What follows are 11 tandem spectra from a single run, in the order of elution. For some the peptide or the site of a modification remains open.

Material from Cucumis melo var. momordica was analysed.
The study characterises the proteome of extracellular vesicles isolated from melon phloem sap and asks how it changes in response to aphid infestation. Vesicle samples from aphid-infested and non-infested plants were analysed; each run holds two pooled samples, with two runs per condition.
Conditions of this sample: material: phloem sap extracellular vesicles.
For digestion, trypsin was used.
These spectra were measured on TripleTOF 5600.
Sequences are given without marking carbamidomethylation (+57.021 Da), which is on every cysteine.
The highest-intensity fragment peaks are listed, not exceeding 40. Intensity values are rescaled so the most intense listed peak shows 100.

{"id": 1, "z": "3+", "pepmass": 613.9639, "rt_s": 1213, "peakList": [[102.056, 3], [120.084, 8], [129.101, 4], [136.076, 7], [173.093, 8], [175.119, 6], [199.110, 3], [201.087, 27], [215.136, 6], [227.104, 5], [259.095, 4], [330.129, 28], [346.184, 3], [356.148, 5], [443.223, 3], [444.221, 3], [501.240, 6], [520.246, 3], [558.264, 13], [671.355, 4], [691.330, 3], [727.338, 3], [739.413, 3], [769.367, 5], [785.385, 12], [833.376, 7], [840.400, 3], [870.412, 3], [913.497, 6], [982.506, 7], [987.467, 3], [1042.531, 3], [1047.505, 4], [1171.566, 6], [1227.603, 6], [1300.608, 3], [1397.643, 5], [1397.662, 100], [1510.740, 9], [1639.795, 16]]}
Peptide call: AEEIPEEEKNLGPNDR (prob. 0.99)
Explained intensity: 73%; Observed mass: 1838.870 Da
Peak identities: 175.12 = y1 | 501.24 = y4 | 558.26 = y5 | 671.36 = y6 | 785.39 = y7 | 913.50 = y8 | 1042.53 = y9 | 1171.57 = y10 | 1300.61 = y11 | 1397.66 = y12 | 1510.74 = y13 | 1639.80 = y14 | 201.09 = b2 | 330.13 = b3 | 833.38 = b15(2+) | 173.09 = a2 | 227.10 = internal PE | 102.06 = immonium E

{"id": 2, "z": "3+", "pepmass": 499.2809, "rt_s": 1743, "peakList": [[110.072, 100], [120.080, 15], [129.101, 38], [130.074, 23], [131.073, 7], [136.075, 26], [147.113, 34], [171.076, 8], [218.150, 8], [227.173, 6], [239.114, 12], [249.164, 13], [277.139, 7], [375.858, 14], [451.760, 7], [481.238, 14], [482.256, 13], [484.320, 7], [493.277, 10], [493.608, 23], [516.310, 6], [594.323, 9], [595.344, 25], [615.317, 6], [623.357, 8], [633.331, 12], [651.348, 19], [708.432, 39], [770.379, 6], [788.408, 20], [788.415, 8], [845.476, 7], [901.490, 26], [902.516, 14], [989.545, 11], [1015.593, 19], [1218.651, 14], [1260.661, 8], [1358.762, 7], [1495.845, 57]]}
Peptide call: HTEILGHLLYTAK (prob. 0.99)
Explained intensity: 70%; Observed mass: 1494.821 Da
Peak identities: 147.11 = y1 | 218.15 = y2 | 482.26 = y4 | 595.34 = y5 | 708.43 = y6 | 845.48 = y7 | 902.52 = y8 | 451.76 = y8(2+) | 1015.59 = y9 | 1358.76 = y12 | 239.11 = b2 | 481.24 = b4 | 594.32 = b5 | 651.35 = b6 | 788.41 = b7 | 901.49 = b8 | 129.10 = y1-18 | 633.33 = b6-18 | 770.38 = b7-18 | 1260.66 = b11-18 | 493.28 = parent-18(3+) | 493.61 = parent-17(3+) | 110.07 = immonium H | 136.08 = immonium Y

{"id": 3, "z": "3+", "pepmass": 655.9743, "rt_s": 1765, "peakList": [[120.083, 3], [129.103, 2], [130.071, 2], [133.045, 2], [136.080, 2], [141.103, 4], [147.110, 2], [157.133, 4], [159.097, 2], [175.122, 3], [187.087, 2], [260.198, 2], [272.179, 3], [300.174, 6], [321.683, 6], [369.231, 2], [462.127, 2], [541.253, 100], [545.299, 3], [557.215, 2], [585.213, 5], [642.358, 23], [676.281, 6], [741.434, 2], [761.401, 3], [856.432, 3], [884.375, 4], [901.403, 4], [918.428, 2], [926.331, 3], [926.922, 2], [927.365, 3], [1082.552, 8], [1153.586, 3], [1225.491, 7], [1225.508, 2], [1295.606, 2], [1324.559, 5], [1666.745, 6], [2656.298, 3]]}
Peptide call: LWCTDHAPEDVPAALDR (prob. 0.99)
Explained intensity: 36%; Observed mass: 1964.901 Da
Peak identities: 175.12 = y1 | 545.30 = y5 | 642.36 = y6 | 321.68 = y6(2+) | 741.43 = y7 | 1082.55 = y10 | 1153.59 = y11 | 1666.75 = y15 | 926.92 = y16(2+) | 300.17 = b2 | 676.28 = b5 | 884.38 = b7 | 1225.49 = b10 | 1324.56 = b11 | 272.18 = a2 | 133.05 = immonium C(cam)

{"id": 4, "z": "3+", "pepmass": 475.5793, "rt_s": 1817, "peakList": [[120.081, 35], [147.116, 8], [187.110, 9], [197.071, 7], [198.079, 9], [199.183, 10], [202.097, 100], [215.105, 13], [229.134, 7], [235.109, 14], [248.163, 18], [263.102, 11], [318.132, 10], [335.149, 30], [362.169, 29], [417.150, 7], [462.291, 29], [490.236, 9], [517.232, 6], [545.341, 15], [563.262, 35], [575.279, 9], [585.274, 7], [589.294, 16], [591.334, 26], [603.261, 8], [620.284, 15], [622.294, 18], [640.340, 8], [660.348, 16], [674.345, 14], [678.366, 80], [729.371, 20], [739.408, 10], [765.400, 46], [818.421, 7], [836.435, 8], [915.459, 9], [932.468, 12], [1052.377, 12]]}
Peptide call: VDFLNASSETITK (prob. 0.99)
Explained intensity: 52%; Observed mass: 1423.716 Da
Peak identities: 147.12 = y1 | 248.16 = y2 | 462.29 = y4 | 591.33 = y5 | 678.37 = y6 | 765.40 = y7 | 836.44 = y8 | 215.11 = b2 | 362.17 = b3 | 589.29 = b5 | 660.35 = b6 | 818.42 = y8-18 | 932.47 = y9-18 | 187.11 = a2 | 235.11 = internal DF-28 | 263.10 = internal DF | 318.13 = internal SET | 120.08 = immonium F

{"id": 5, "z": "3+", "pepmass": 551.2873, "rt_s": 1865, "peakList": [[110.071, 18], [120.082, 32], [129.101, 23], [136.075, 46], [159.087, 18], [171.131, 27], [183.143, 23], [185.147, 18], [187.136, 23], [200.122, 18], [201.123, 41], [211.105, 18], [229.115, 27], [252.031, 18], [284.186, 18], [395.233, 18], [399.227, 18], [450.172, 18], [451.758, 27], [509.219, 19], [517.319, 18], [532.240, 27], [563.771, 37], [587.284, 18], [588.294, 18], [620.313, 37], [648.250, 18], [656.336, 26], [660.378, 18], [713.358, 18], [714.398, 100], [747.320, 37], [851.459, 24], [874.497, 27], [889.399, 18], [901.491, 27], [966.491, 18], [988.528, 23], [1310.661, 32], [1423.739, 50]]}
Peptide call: EVLALCDHPSILER (prob. 0.90)
Explained intensity: 34%; Observed mass: 1650.840 Da
Peak identities: 851.46 = y7 | 966.49 = y8 | 563.77 = y9(2+) | 620.31 = y10(2+) | 1310.66 = y11 | 1423.74 = y12 | 229.12 = b2 | 399.23 = y3-18 | 200.12 = y3-18(2+) | 211.11 = b2-18 | 395.23 = b4-18 | 201.12 = a2 | 110.07 = immonium H

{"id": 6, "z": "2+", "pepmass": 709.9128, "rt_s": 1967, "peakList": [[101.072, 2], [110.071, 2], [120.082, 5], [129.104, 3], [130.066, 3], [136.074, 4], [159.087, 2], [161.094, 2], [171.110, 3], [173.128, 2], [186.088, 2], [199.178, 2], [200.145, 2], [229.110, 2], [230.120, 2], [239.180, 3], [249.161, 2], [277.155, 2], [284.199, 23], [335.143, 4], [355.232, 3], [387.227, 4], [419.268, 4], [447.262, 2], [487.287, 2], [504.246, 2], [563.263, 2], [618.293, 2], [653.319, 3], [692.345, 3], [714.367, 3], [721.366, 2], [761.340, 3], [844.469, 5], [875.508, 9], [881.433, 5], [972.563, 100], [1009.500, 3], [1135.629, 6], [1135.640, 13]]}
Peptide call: GLIYPPFTNIRK (prob. 0.90)
Explained intensity: 66%; Observed mass: 1417.811 Da
Peak identities: 875.51 = y7 | 972.56 = y8 | 1135.63 = y9 | 171.11 = b2 | 284.20 = b3 | 447.26 = b4 | 129.10 = y1-18 | 419.27 = a4 | 249.16 = internal IY-28 | 277.16 = internal IY | 120.08 = immonium F | 136.07 = immonium Y

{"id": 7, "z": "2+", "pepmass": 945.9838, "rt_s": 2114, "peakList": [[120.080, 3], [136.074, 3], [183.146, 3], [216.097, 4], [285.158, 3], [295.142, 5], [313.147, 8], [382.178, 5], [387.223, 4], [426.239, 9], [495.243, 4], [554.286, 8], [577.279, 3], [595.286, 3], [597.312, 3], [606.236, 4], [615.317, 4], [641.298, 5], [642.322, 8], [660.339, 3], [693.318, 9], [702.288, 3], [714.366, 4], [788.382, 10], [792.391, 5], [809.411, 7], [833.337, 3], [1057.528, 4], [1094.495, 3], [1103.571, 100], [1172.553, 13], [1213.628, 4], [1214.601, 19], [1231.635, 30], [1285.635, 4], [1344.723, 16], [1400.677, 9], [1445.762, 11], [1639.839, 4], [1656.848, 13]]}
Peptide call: FSPNTLQPTIVSASWDK (prob. 0.90)
Explained intensity: 68%; Observed mass: 1889.953 Da
Peak identities: 693.32 = y6 | 792.39 = y7 | 1103.57 = y10 | 1231.64 = y11 | 1344.72 = y12 | 1445.76 = y13 | 1656.85 = y15 | 660.34 = b6 | 788.38 = b7 | 495.24 = y9-17(2+) | 1213.63 = y11-18 | 1214.60 = y11-17 | 714.37 = y13-18(2+) | 1639.84 = y15-17 | 642.32 = b6-18 | 216.10 = internal NT | 120.08 = immonium F

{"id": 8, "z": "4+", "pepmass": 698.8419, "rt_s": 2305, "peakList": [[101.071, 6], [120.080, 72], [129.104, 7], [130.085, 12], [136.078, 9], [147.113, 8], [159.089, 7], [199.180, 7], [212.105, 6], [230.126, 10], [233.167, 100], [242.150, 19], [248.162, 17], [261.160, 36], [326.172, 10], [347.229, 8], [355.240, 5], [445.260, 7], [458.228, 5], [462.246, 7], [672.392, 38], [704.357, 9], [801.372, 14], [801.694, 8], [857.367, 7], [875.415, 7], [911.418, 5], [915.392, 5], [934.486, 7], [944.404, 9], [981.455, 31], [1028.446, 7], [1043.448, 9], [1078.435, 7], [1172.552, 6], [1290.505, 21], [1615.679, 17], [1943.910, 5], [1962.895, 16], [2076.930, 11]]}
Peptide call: LFIQTIDPDHEDRYDFDPLDVTK (prob. 0.90)
Explained intensity: 68%; Observed mass: 2791.338 Da
Peak identities: 147.11 = y1 | 248.16 = y2 | 347.23 = y3 | 672.39 = y6 | 934.49 = y8 | 875.42 = y14(2+) | 981.46 = y16(2+) | 2076.93 = y17 | 261.16 = b2 | 129.10 = y1-18 | 130.09 = y1-17 | 1943.91 = y16-18 | 233.17 = a2 | 242.15 = internal IQ | 326.17 = internal IDP | 458.23 = internal QTID | 101.07 = immonium Q | 120.08 = immonium F | 136.08 = immonium Y

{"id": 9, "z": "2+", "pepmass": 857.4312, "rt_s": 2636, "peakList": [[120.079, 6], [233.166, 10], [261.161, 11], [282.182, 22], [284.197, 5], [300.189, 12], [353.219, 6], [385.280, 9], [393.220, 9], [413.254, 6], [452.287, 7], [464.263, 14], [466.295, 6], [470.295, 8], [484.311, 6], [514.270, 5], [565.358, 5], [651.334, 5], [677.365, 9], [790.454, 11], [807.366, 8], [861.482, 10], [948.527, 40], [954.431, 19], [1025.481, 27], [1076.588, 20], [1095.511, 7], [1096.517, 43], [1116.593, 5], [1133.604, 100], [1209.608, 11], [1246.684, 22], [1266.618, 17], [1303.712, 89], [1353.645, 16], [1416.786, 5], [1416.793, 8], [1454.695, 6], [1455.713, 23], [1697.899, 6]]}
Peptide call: LFTSGIAAFYEGFYK (prob. 0.60)
Observed mass: 1712.848 Da
Peak identities: 514.27 = y4 | 1095.51 = y9 | 261.16 = b2 | 233.17 = a2 | 120.08 = immonium F

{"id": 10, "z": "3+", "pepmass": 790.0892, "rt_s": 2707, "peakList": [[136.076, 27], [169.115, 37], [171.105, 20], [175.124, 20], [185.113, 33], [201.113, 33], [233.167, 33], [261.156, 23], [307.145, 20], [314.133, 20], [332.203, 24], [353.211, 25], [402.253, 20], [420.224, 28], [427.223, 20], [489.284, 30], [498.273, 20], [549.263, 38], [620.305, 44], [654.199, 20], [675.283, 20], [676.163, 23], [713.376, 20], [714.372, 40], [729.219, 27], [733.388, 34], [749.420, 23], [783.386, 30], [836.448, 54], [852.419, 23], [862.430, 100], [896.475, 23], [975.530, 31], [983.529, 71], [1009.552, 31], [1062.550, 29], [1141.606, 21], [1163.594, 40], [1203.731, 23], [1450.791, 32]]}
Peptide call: FIAIAGPVSNEQSAFSFLSQVR (prob. 0.90)
Explained intensity: 24%; Observed mass: 2367.246 Da
Peak identities: 402.25 = y3 | 489.28 = y4 | 749.42 = y6 | 836.45 = y7 | 983.53 = y8 | 1141.61 = y10 | 261.16 = b2 | 332.20 = b3 | 233.17 = a2

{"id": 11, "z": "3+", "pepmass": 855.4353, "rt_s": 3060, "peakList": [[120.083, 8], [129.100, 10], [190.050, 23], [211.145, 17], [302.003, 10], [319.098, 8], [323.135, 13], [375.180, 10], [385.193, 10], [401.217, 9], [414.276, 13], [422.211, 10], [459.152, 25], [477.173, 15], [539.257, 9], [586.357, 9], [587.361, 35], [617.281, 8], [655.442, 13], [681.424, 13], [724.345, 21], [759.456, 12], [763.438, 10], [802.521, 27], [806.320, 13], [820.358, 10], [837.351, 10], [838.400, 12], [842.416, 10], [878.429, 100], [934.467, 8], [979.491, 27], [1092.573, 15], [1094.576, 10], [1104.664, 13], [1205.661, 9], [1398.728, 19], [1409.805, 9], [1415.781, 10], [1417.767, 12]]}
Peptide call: (+42.01)-M(+15.99)ESASELVPFPLLLTPIESNYR (prob. 0.90)
Explained intensity: 45%; Observed mass: 2563.284 Da
Peak identities: 539.26 = y4 | 878.43 = y7 | 979.49 = y8 | 1092.57 = y9 | 1205.66 = y10 | 1415.78 = y12 | 190.05 = b1 | 319.10 = b2 | 477.17 = b4 | 806.32 = b7 | 459.15 = b4-18 | 211.15 = internal PL | 120.08 = immonium F